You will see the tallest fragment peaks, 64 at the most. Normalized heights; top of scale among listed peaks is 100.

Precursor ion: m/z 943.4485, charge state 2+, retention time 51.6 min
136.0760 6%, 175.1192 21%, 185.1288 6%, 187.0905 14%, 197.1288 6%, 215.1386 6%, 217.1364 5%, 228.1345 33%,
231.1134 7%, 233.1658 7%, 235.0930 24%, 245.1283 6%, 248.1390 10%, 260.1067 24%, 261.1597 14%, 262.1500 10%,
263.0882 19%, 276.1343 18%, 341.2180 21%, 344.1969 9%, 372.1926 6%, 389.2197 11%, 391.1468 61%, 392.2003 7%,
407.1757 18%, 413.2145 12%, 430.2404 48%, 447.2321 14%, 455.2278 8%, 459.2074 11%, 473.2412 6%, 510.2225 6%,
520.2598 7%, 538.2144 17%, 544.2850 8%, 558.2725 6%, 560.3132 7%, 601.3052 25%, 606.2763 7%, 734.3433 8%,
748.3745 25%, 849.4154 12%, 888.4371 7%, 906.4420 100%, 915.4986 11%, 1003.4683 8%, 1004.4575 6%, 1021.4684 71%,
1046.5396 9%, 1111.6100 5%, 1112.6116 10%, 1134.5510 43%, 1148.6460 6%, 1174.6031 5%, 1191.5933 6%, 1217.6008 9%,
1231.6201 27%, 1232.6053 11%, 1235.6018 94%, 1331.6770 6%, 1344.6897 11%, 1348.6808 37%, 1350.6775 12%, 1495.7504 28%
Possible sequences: {"MMQFLTLDGTFGNPASR": 0.99}
Molecular formula: C82H128N22O25S2
Precursor error: -2.0 ppm
Matched intensity: 71%
Bonds covered: 14 of 16
Measured neutral mass: 1884.882 Da
Stretches of unproven order: P14-A15
Annotation: 175.1192: y1; 197.1288: int. LT-18; 215.1386: int. LT; 233.1658: int. FL-28; 235.0930: a2; 248.1390: int. QF-28; 260.1067: int. MQ; 261.1597: int. FL; 262.1500: y2; 263.0882: b2; 276.1343: int. QF; 389.2197: int. QFL; 391.1468: b3; 407.1757: int. MQF; 413.2145: y4-17; 430.2404: y4; 510.2225: a4; 520.2598: int. MQFL; 538.2144: b4; 544.2850: y5; 601.3052: y6; 748.3745: y7; 849.4154: y8; 888.4371: y9-18; 906.4420: y9; 1021.4684: y10; 1134.5510: y11; 1217.6008: y12-18; 1235.6018: y12; 1348.6808: y13; 1495.7504: y14

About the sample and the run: Sample: Salmonella enterica subsp. enterica serovar Cerro. Conditions of this sample: strain: Cerro 87; material: cell lysate pull-down; medium: LB; treatment: PT-modified DNA probe B12 pull-down. Digested with trypsin. Instrument | Q Exactive.